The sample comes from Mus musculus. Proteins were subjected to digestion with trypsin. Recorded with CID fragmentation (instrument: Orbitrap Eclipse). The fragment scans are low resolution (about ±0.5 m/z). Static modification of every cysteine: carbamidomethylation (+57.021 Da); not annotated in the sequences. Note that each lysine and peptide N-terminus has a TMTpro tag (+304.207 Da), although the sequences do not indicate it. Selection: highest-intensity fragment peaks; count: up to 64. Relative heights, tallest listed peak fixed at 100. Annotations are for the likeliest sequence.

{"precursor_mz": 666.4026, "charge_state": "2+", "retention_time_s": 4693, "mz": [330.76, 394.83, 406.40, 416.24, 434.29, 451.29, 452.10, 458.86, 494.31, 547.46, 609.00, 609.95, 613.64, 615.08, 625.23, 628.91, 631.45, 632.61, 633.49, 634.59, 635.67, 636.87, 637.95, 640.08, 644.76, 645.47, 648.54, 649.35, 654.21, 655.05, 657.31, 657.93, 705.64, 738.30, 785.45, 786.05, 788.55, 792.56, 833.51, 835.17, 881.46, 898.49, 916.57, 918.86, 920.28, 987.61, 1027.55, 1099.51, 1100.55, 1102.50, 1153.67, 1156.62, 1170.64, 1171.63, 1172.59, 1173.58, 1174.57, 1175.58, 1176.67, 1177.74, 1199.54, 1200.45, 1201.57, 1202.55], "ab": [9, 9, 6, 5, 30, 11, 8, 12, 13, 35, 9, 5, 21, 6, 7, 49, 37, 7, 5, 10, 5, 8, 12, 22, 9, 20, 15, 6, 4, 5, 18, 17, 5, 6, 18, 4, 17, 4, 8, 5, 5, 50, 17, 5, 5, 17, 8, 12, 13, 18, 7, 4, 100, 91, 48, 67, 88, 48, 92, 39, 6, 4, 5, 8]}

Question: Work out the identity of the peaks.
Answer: y4 at 416.24, y7 at 785.45, y8 at 898.49, b1 at 434.29, b2 at 547.46, b4 at 788.55, b5 at 916.57, b6 at 987.61, b7 at 1100.55, b8(2+) at 628.91, y8-NH3 at 881.46, a1 at 406.40, parent-H2O(2+) at 657.31

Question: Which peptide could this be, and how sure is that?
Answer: EILQQALRG
Confidence: 99%

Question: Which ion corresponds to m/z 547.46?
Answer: Peak m/z 547.46 -> b2: the first 2 residues (EI), charge 1+.

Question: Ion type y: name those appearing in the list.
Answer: y4, y7 and y8.

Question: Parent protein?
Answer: Retinol-binding protein 3 (Rbp3, P49194), residues 1226 to 1234.

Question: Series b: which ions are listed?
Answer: b1, b2, b4, b5, b6, b7 and b8.